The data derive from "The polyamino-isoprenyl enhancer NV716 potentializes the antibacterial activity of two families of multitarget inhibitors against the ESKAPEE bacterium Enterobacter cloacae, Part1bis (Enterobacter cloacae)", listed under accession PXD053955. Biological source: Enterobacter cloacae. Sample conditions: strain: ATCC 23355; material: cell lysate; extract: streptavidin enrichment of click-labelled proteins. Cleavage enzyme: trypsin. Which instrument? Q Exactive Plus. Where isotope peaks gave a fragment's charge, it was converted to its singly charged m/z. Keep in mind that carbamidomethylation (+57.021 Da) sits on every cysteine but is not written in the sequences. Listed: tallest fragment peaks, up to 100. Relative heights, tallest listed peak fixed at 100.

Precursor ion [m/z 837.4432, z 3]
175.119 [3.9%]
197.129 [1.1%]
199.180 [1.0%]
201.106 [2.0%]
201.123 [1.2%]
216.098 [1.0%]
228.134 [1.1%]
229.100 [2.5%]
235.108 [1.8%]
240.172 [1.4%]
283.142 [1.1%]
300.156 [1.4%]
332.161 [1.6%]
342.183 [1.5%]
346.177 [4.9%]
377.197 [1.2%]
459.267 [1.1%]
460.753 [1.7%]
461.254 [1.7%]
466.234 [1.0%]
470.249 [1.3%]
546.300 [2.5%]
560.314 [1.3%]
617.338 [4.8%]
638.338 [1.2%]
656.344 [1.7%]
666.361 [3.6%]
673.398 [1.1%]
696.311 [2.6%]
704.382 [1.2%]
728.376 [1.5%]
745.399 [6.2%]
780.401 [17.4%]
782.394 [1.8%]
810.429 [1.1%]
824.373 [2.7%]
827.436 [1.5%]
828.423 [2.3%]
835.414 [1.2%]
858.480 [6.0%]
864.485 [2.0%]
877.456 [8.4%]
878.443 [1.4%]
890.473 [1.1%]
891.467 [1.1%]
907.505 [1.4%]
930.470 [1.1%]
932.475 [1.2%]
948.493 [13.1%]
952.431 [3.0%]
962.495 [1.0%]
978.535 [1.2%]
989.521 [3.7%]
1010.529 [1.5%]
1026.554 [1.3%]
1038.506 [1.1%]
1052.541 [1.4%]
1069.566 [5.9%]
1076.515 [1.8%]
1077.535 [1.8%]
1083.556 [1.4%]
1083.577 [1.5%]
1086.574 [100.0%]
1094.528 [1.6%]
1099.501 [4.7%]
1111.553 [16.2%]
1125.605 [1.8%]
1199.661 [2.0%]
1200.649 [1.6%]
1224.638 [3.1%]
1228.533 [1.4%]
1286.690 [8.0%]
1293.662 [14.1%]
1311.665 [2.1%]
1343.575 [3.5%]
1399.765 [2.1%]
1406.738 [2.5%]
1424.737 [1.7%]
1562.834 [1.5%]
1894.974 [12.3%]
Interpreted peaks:
- 175.12: y1+
- 459.27: y4+
- 546.30: y5+
- 617.34: y6+
- 745.40: y7+
- 858.48: y8+
- 989.52: y9+
- 1086.57: y10+
- 1199.66: y11+
- 1286.69: y12+
- 1399.77: y13+
- 1562.83: y14+
- 666.36: b7+
- 780.40: b8+
- 877.46: b9+
- 948.49: b10+
- 1111.55: b11+
- 1224.64: b12+
- 1311.67: b13+
- 656.34: b13++
- 1083.56: b21++
- 728.38: y7-NH3+
- 930.47: b10-H2O+
- 466.23: b10-NH3++
- 1094.53: b11-NH3+
- 1293.66: b13-H2O+
- 1406.74: b14-H2O+
- 201.11: internal PM-CO
- 201.12: internal LS
- 228.13: internal IN
- 229.10: internal PM
- 235.11: internal AY
- 283.14: internal NPA
- 332.16: internal PAY
- 342.18: internal IPM
Candidate: LAHSSGINPAYLSIPMLQASNLGR (confident)
Modifications: none | Elemental formula: C110H180N32O33S | Theoretical neutral mass: 2509.3111 Da | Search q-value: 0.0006 | Observed mass: 2509.308 Da | Residues the ladder does not order: L1-I7, L22-G23